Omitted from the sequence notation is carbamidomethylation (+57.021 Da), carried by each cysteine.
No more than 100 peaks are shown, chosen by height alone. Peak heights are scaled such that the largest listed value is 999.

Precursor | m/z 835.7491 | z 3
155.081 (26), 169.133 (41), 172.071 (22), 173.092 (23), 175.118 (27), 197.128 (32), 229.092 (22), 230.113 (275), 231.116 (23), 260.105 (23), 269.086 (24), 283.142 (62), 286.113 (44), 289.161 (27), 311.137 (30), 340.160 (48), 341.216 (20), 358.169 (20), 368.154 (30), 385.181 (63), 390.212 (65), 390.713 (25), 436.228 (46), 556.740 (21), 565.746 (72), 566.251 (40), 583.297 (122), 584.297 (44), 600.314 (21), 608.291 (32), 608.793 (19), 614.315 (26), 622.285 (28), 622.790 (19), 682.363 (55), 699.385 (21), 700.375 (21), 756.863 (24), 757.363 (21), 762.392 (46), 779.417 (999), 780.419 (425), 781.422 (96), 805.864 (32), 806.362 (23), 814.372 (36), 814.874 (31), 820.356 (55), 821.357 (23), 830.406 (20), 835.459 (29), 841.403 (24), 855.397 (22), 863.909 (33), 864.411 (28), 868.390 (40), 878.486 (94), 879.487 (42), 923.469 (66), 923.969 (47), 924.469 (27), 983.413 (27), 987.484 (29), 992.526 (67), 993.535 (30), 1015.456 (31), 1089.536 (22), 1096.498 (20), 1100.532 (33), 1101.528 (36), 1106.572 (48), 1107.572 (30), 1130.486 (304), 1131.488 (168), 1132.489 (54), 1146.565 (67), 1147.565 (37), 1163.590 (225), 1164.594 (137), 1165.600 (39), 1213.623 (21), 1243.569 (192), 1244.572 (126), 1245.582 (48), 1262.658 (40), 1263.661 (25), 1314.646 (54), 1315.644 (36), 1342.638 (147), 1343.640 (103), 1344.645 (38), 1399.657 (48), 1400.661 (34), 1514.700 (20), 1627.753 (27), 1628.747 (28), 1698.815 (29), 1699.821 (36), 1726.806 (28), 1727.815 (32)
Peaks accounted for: y6 779.417 | y6 isotope 780.419 | b9 1130.486 | y10 1163.590 | b10 1243.569 | b9 isotope 1131.488 | b11 1342.638 | y10 isotope 1164.594 | b10 isotope 1244.572 | y4 583.297 | b11 isotope 1343.640 | y6 2nd isotope 781.422 | y7 878.486 | b9^2+ 565.746 | y8 992.526 | y10-NH3 1146.565 | y6^2+ 390.212 | internal VGNN 385.181 | a2 283.142 | y5 682.363 | a11 1314.646 | b9 2nd isotope 1132.489 | b5-H2O^2+ 340.160 | b12 1399.657 | y9 1106.572 | b10 2nd isotope 1245.582 | y6-NH3 762.392 | y3 436.228 | internal GNN 286.113 | y4 isotope 584.297 | y7 isotope 879.487 | internal VP-CO 169.133 | b7 868.390 | b9^2+ isotope 566.251 | y11 1262.658 | y10 2nd isotope 1165.600 | b11 2nd isotope 1344.645 | y10-NH3 isotope 1147.565 | b14^2+ 814.372 | a15 isotope 1699.821 | a11 isotope 1315.644 | b12 isotope 1400.661 | b15^2+ 863.909 | b19-NH3^2+ 1100.532 | b14-NH3^2+ 805.864 | b15 isotope 1727.815 | internal VP 197.128 | b8 1015.456 | b14^2+ isotope 814.874 | b2 311.137 | y8 isotope 993.535 | y9 isotope 1107.572 | a15 1698.815 | b15^2+ isotope 864.411 | b14 isotope 1628.747 | b15 1726.806 | b10^2+ 622.285 | b14 1627.753 | y1 175.118 | y2 289.161 | y11 isotope 1263.661 | y6^2+ isotope 390.713 | b14-NH3^2+ isotope 806.362 | internal GN 172.071 | b15-NH3^2+ 855.397 | y9-NH3 1089.536 | internal NN 229.092 | b9-H2O^2+ 556.740 | b10^2+ isotope 622.790
Call: FYTREGNFDLVGNNVPVFFNR
ID confidence: 99%
Other possibilities: none close
Molecular formula: C116H165N31O32
Precursor mass error: +0.7 ppm
Bonds covered: 15 of 20

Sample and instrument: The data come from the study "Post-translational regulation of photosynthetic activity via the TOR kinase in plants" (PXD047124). The sample was prepared from Nicotiana benthamiana. Sample conditions: material: leaf; treatment: vehicle (DMSO). Proteolytic enzyme: trypsin. Instrument = Q Exactive; fragmentation = HCD.